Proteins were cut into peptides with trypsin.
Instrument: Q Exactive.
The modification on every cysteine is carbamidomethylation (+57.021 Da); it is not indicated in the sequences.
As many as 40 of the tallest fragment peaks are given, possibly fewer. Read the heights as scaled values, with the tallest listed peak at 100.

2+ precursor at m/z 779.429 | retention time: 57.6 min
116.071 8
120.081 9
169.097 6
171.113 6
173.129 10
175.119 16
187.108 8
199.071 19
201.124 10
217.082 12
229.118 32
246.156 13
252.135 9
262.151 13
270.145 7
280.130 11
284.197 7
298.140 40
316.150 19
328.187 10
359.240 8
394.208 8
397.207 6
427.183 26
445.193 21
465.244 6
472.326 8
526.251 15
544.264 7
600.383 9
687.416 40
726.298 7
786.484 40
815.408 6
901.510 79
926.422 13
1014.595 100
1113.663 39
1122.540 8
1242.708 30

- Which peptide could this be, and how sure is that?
  ESVEVLDVSQLLAR [99%]

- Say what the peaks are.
  169.10 int(SV-H2O)
175.12 y1
187.11 int(SV)
199.07 b2-H2O
201.12 int(VE-CO)
217.08 b2
229.12 int(VE)
246.16 y2
298.14 b3-H2O
316.15 b3
328.19 int(VEV)
359.24 y3
427.18 b4-H2O
445.19 b4
472.33 y4
526.25 b5-H2O
544.26 b5
600.38 y5
687.42 y6
786.48 y7
901.51 y8
1014.60 y9
1113.66 y10
1242.71 y11